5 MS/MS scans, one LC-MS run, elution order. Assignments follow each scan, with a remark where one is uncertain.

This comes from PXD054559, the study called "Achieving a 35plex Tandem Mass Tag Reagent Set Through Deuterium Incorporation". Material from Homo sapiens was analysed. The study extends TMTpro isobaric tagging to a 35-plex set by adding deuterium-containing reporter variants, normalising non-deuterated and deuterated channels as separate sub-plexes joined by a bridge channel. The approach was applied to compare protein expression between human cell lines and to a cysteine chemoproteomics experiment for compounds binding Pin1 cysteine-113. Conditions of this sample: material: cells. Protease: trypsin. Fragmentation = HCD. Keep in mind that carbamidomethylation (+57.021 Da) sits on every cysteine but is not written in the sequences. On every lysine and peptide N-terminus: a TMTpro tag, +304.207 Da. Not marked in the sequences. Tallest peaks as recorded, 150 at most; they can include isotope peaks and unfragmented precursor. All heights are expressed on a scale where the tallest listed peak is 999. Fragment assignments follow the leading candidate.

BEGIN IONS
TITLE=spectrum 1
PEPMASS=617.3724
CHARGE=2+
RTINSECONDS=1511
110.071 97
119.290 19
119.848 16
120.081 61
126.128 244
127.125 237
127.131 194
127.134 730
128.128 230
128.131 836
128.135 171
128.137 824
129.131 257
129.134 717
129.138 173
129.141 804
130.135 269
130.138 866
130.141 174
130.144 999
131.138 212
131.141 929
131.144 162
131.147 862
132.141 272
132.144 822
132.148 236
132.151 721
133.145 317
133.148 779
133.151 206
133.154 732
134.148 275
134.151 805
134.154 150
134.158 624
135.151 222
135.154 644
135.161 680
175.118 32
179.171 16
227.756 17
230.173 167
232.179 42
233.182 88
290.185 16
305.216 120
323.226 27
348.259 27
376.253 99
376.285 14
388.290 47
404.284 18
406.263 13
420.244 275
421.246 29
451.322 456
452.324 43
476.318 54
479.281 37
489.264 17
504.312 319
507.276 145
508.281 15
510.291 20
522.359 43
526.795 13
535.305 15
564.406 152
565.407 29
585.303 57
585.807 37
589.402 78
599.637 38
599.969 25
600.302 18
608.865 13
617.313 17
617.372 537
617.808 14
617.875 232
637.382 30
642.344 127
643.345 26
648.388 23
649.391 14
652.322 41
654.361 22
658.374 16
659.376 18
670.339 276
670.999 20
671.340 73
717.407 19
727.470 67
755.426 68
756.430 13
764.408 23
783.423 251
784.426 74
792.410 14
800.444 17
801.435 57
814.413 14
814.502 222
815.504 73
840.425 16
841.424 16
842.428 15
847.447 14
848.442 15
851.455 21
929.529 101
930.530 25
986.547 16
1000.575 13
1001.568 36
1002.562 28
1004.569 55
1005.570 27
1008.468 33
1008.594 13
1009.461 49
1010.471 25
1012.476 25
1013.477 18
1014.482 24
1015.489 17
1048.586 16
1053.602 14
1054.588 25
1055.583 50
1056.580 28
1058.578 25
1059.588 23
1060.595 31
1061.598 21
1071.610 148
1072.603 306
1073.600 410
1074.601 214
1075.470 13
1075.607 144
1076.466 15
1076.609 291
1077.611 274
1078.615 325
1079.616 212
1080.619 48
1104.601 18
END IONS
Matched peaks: none made
Call: unknown

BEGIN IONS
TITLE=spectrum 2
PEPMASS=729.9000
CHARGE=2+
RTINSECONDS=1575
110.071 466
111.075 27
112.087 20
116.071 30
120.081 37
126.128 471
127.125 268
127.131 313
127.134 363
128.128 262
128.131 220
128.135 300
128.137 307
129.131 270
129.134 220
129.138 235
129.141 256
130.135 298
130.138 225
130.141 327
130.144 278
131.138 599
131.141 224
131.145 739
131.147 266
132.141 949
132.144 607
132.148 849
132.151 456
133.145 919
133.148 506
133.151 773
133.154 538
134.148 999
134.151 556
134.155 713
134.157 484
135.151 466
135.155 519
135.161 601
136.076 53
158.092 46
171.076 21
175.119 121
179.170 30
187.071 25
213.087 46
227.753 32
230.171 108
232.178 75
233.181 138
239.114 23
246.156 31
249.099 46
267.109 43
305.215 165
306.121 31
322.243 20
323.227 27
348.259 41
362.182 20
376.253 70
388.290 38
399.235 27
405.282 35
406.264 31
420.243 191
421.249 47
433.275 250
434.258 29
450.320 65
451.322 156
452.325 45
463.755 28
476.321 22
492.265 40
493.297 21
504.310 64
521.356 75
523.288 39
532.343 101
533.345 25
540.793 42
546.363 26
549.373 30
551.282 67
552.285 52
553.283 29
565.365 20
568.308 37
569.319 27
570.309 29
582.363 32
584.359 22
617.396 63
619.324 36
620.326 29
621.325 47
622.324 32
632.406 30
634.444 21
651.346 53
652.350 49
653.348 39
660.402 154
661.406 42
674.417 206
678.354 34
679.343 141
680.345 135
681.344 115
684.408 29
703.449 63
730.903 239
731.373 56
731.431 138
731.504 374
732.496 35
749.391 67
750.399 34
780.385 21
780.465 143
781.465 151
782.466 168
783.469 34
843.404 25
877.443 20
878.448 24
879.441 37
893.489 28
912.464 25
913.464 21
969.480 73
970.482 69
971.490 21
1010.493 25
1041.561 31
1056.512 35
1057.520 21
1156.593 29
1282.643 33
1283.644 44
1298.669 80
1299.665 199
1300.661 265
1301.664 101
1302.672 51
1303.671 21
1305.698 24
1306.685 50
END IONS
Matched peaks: 451.322 y1 +K | 582.363 y2 +M | 780.465 y4 +PT | 420.243 b1 +D | 551.282 b2 +M | 679.343 b3 +Q | 877.443 b5 +PT | 523.288 a2 | 651.346 a3 | 305.215 intact tag | 126.128 reporter | 127.125 reporter | 127.131 reporter | 127.134 reporter | 128.128 reporter | 128.131 reporter | 128.135 reporter | 128.137 reporter | 129.131 reporter | 129.134 reporter | 129.138 reporter | 129.141 reporter | 130.135 reporter | 130.138 reporter | 130.141 reporter | 130.144 reporter | 131.138 reporter | 131.141 reporter | 131.145 reporter | 131.147 reporter | 132.141 reporter | 132.144 reporter | 132.148 reporter | 132.151 reporter | 133.145 reporter | 133.148 reporter | 133.151 reporter | 133.154 reporter | 134.148 reporter | 134.151 reporter | 134.155 reporter | 134.157 reporter | 135.151 reporter | 135.155 reporter | 135.161 reporter | 421.249 b1 13C | 452.325 y1 13C
Call: DMQPTMK (prob. 0.50); else another sequence or form (prob. 0.50)

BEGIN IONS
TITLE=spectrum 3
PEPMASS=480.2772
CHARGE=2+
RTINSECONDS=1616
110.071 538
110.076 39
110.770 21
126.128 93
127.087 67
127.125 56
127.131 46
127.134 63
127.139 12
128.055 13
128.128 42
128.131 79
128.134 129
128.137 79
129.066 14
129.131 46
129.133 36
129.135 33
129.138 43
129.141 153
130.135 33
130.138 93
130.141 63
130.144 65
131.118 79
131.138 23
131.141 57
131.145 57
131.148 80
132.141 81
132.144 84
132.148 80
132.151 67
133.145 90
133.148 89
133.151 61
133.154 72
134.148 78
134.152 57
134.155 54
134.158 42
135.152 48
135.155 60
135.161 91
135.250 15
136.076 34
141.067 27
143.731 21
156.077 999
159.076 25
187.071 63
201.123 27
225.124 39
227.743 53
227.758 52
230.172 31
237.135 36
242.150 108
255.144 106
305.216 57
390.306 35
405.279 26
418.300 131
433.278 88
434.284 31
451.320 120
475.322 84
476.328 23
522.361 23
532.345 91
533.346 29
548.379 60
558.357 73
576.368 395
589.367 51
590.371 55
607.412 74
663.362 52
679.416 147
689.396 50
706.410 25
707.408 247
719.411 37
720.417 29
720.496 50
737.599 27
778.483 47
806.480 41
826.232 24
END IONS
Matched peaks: none made
Call: unassigned

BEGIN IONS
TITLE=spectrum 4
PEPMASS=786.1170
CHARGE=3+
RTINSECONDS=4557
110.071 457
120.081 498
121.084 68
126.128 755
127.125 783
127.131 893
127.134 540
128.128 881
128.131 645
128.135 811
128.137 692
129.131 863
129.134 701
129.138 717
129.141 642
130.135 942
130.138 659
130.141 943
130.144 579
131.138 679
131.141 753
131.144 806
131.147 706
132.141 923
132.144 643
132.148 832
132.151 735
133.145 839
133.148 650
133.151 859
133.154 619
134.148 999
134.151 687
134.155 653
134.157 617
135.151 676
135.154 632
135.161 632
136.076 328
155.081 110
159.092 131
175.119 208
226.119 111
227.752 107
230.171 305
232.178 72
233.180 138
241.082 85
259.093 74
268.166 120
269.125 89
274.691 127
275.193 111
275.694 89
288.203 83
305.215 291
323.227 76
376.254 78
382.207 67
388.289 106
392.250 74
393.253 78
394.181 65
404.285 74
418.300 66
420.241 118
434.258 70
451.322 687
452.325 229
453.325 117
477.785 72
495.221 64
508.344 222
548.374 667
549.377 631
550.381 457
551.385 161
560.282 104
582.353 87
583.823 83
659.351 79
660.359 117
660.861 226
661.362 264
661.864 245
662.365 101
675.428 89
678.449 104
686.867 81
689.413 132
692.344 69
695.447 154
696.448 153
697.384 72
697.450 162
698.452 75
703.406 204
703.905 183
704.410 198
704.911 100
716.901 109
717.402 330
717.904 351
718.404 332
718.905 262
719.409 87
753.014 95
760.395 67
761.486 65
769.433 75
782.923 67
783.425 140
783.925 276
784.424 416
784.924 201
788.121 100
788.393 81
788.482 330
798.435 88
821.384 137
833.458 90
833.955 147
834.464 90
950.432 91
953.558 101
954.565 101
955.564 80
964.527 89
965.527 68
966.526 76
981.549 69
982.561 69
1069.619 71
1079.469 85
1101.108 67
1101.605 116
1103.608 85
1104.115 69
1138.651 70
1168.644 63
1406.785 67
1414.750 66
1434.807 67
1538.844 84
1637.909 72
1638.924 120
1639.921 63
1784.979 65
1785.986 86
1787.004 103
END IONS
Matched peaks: none made
Call: unidentified

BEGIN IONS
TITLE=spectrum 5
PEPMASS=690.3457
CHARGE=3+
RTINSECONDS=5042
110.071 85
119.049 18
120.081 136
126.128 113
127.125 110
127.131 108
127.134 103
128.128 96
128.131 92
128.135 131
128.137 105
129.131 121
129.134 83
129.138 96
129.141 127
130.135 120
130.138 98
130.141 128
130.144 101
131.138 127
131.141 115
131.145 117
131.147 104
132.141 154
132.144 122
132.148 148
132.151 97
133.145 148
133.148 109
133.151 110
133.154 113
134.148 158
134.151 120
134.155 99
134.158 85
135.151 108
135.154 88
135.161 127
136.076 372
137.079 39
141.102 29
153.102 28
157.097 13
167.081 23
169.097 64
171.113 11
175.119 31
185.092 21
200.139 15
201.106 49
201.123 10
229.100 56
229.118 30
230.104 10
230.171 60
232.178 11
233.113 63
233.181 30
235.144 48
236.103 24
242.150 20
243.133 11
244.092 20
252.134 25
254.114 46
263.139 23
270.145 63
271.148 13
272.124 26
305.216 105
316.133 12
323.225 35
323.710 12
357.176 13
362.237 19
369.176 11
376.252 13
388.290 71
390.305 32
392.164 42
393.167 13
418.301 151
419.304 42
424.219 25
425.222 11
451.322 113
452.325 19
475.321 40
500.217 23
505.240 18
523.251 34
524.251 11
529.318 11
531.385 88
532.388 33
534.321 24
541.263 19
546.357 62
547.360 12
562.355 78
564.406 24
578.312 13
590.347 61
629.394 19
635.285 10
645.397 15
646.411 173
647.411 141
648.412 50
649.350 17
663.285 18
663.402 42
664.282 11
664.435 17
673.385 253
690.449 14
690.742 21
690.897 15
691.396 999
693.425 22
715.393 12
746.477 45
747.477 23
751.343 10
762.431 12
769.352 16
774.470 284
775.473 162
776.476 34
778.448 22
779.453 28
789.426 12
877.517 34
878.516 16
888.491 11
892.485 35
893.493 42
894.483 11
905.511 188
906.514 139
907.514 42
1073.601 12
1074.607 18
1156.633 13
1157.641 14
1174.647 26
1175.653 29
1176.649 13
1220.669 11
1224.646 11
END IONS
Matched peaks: 233.113 y2 +VD | 418.301 b1 +I | 531.385 b2 +L | 646.411 b3 +D | 774.470 b4 +Q | 905.511 b5 +M | 1073.601 b7 +PA | 1174.647 b8 +T | 888.491 b5-NH3 | 1156.633 b8-H2O | 390.305 a1 | 746.477 a4 | 877.517 a5 | 252.134 internal PAT-H2O | 254.114 internal PSS-H2O | 270.145 internal PAT | 272.124 internal PSS | 316.133 internal SPM | 357.176 internal LDQ | 369.176 internal PSSP | 392.164 internal PMY | 500.217 internal PSSPM | 541.263 internal PATPSS | 663.285 internal PSSPMY | 136.076 immonium Y | 305.216 intact tag | 126.128 reporter | 127.125 reporter | 127.131 reporter | 127.134 reporter | 128.128 reporter | 128.131 reporter | 128.135 reporter | 128.137 reporter | 129.131 reporter | 129.134 reporter | 129.138 reporter | 129.141 reporter | 130.135 reporter | 130.138 reporter | 130.141 reporter | 130.144 reporter | 131.138 reporter | 131.141 reporter | 131.145 reporter | 131.147 reporter | 132.141 reporter | 132.144 reporter | 132.148 reporter | 132.151 reporter | 133.145 reporter | 133.148 reporter | 133.151 reporter | 133.154 reporter | 134.148 reporter | 134.151 reporter | 134.155 reporter | 134.158 reporter | 135.151 reporter | 135.154 reporter | 135.161 reporter | 137.079 immonium Y 13C | 271.148 internal PAT 13C | 393.167 internal PMY 13C | 419.304 b1 13C | 532.388 b2 13C | 647.411 b3 13C | 648.412 b3 13C2 | 747.477 a4 13C | 775.473 b4 13C | 776.476 b4 13C2 | 878.516 a5 13C | 906.514 b5 13C | 907.514 b5 13C2 | 1157.641 b8-H2O 13C | 1175.653 b8 13C | 1176.649 b8 13C2
Call: ILDQMPATPSSPMYVD (prob. 0.85); else another sequence or form (prob. 0.15)
Explained intensity: 67%; Organism: Homo sapiens; Order taken from the database: P6-A7, P9-Y14, V15-D16